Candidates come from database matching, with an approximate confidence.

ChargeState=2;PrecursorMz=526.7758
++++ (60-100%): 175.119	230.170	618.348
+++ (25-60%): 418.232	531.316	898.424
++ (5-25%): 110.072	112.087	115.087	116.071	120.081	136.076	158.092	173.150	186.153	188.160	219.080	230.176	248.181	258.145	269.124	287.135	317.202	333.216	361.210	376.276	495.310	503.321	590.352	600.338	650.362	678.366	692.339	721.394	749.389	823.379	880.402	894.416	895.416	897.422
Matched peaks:
m/z 175.119: y(1)
m/z 692.339: y(6)
m/z 361.210: b(1)
m/z 418.232: b(2)
m/z 531.316: b(3)
m/z 618.348: b(4)
m/z 749.389: b(5)
m/z 158.092: y(1)-NH3
m/z 287.135: y(2)-NH3
m/z 600.338: b(4)-H2O
m/z 333.216: a(1)
m/z 503.321: a(3)
m/z 590.352: a(4)
m/z 721.394: a(5)
m/z 219.080: internal-SM
m/z 258.145: internal-GLS
m/z 112.087: immonium R-NH3
m/z 230.170: tag ion
Best candidate: (tmt)-MGLSMER (confidence 99%)
Modifications: a TMT 6/10/11-plex tag on the N-terminus; Calculated monoisotopic mass: 1051.5357 Da; Backbone bonds with an ion: 6 of 6; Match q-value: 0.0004; Protein's organism: Homo sapiens; Observed mass: 1051.537 Da

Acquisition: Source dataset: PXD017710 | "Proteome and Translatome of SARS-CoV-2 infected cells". Species: Homo sapiens. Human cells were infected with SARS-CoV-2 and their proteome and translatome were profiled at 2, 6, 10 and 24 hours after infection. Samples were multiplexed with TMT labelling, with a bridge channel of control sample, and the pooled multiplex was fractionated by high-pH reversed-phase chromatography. Experimental condition: run type: fraction series; material: cells; fraction: 5. Digestion: trypsin. Which instrument and fragmentation? Q Exactive HF and HCD.